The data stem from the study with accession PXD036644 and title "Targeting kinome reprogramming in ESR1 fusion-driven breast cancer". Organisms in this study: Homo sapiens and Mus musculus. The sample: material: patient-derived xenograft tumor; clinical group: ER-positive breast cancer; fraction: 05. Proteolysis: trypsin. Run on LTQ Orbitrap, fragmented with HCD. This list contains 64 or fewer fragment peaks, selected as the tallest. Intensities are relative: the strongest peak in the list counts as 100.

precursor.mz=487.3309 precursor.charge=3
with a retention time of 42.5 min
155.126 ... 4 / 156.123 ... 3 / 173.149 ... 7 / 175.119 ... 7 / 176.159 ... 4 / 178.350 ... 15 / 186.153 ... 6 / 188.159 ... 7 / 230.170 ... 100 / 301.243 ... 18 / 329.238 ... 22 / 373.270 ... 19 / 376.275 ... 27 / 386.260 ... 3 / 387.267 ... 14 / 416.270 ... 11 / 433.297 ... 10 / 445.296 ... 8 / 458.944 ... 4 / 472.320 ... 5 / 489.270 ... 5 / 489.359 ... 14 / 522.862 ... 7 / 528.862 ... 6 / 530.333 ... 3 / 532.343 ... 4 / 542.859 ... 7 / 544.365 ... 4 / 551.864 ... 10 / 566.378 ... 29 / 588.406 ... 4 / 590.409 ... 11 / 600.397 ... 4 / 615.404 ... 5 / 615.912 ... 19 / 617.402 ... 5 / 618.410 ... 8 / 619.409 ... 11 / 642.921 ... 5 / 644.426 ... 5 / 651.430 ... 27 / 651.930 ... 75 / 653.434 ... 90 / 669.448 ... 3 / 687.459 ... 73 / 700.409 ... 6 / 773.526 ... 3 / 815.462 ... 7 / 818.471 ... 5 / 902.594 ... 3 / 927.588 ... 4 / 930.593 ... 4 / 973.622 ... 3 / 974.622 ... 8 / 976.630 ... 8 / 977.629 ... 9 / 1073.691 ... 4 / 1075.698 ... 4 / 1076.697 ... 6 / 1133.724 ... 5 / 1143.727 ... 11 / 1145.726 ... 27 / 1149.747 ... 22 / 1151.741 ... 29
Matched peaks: {"376.28": "y1 +K(+229.16)", "489.36": "y2 +L", "590.41": "y3 +T", "687.46": "y4 +P", "522.86": "y5++ +K(+229.16)", "566.38": "y6++ +S", "329.24": "b1 +(+229.16)-V", "416.27": "b2 +S", "773.53": "b3 +K(+229.16)", "387.27": "b3++", "542.86": "b6++ +PTL", "669.45": "y4-H2O", "301.24": "a1", "230.17": "whole tag"}
Possible identities: {"(+229.16)-VSK(+229.16)PTLK(+229.16)": "near certain, 99%"}
Modifications: a TMT 6/10/11-plex tag on the N-terminus, a TMT 6/10/11-plex tag on K3 and a TMT 6/10/11-plex tag on K7
Mass error: -2.3 ppm
Matched intensity: 38%
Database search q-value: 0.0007
Organism: Homo sapiens
Neutral mass: 1458.971 Da
Specificity: one end was not made by the enzyme